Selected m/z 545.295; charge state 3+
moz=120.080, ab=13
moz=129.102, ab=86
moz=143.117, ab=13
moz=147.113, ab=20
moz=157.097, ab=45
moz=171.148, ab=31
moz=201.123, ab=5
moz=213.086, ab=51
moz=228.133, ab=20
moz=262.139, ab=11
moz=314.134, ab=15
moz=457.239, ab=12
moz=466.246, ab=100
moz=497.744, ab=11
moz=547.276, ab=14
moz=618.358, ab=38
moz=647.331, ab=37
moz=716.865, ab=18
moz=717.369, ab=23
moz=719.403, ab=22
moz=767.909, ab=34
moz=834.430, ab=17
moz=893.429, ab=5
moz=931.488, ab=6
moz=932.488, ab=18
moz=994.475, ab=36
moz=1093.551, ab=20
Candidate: VGALSIVTASKDESTR 90%
Monoisotopic mass: 1632.8683 Da | Share of listed intensity explained: 44% | Species: Pseudomonas putida | Measured neutral mass: 1632.863 Da | Order not shown by the fragments: S5-I6, A9-R16
Fragment matches:
a2: 129.102
b2: 157.097
int. LS: 201.123
b3: 228.133
y9^2+: 497.744
y10^2+: 547.276
y12^2+: 647.331
y15^2+: 767.909
y8: 893.429
y9: 994.475
y10: 1093.551

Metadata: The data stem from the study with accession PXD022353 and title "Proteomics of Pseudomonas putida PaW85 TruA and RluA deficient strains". Source organism: Pseudomonas putida KT2440. Experimental condition: strain: PaW85 (KT2440 isogenic); material: whole cells; genotype: truA deletion; medium: M9 glucose + casamino acids; time: mid-log phase. Proteolytic enzyme: trypsin. Mass spectrometer used: LTQ Orbitrap XL.